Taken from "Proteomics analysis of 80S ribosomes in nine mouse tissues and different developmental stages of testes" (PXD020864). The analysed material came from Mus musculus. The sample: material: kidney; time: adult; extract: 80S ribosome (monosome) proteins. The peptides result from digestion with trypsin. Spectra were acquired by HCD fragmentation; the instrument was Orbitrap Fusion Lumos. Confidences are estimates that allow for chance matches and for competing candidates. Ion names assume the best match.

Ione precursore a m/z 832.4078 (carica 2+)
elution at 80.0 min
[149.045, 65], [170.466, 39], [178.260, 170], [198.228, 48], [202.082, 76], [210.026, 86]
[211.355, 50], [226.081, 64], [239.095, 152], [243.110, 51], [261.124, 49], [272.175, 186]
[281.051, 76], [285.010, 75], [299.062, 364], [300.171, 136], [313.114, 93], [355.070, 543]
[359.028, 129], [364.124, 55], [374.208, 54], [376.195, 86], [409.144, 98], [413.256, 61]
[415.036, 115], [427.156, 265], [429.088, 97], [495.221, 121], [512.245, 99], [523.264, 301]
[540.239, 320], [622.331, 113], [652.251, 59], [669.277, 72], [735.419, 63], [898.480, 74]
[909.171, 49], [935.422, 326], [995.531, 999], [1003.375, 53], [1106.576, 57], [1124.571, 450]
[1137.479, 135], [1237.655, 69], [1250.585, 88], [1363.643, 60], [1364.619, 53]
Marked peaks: 376.195 y3 +SNR; 523.264 y4 +F; 622.331 y5 +V; 735.419 y6 +L; 898.480 y7 +Y; 995.531 y8 +P; 1124.571 y9 +E; 1237.655 y10 +I; 226.081 b2 +[-17.0265]-QN; 313.114 b3 +S; 427.156 b4 +N; 540.239 b5 +I; 669.277 b6 +E; 409.144 b4-18; 652.251 b6-17; 512.245 a5; 202.082 int NS; 261.124 int PY; 374.208 int PYL
Best candidate: [-17.0265]-QNSNIEPYLVFSNR (confidence 99%)
Modifications: cyclisation to pyroglutamate on the N-terminus; Theoretical neutral mass: 1662.8002 Da; Share of listed intensity explained: 50%; From protein: Low-density lipoprotein receptor-related protein 2 (Lrp2, A2ARV4); Residues: 3195-3208; Protein's organism: Mus musculus; Observed mass: 1662.801 Da